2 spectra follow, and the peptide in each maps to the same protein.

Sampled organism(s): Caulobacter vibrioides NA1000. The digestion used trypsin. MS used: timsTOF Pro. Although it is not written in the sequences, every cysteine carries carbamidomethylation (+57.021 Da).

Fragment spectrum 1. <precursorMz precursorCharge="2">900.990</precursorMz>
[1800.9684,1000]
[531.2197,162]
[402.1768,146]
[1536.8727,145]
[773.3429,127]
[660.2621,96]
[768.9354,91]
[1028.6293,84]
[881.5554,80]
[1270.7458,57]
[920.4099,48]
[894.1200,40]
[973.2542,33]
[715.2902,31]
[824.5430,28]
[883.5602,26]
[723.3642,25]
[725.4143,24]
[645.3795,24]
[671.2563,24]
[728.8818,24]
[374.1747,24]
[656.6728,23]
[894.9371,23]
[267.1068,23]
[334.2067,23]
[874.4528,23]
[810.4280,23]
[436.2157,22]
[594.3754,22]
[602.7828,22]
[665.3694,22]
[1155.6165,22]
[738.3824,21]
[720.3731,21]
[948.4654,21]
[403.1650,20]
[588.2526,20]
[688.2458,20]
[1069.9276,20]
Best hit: TYHEEIFGPVLQIVR - 99%
Identified fragments: 402.1768: b3, 531.2197: b4, 660.2621: b5, 768.9354: y13(2+), 773.3429: b6, 824.5430: y7, 881.5554: y8, 920.4099: b7, 1028.6293: y9, 1270.7458: y11, 1536.8727: y13, 1800.9684: p

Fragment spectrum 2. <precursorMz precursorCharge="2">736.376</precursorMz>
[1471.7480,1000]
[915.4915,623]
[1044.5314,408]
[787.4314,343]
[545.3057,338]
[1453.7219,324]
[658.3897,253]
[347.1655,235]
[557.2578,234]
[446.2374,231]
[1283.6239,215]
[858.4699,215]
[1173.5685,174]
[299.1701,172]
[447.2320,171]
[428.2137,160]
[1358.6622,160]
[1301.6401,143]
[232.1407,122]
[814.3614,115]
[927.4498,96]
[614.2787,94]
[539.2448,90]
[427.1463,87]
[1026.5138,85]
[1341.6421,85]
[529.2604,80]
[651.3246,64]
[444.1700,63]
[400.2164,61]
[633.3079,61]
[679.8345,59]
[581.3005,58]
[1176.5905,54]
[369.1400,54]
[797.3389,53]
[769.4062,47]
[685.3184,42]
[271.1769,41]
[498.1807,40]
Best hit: IGQEEGAELVVDGR - 99%
Identified fragments: 232.1407: y2, 271.1769: a3, 299.1701: b3, 347.1655: y3, 428.2137: b4, 444.1700: internal GQEE, 446.2374: y4, 529.2604: a5, 539.2448: b5-H2O, 545.3057: y5, 557.2578: b5, 614.2787: b6, 651.3246: y12(2+), 658.3897: y6, 679.8345: y13(2+), 685.3184: b7, 787.4314: y7, 797.3389: b8-NH3, 814.3614: b8, 858.4699: y8, 915.4915: y9, 927.4498: b9, 1026.5138: b10, 1044.5314: y10, 1173.5685: y11, 1283.6239: y12-H2O, 1301.6401: y12, 1341.6421: y13-NH3, 1358.6622: y13, 1471.7480: p

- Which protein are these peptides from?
  methylmalonate-semialdehyde dehydrogenase (CoA acylating) (CCNA_02357, A0A0H3CA89).

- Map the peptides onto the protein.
  IGQEEGAELVVDGR (339-352), TYHEEIFGPVLQIVR (379-393).

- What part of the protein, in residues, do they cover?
  29 of the 498 residues, or 6%.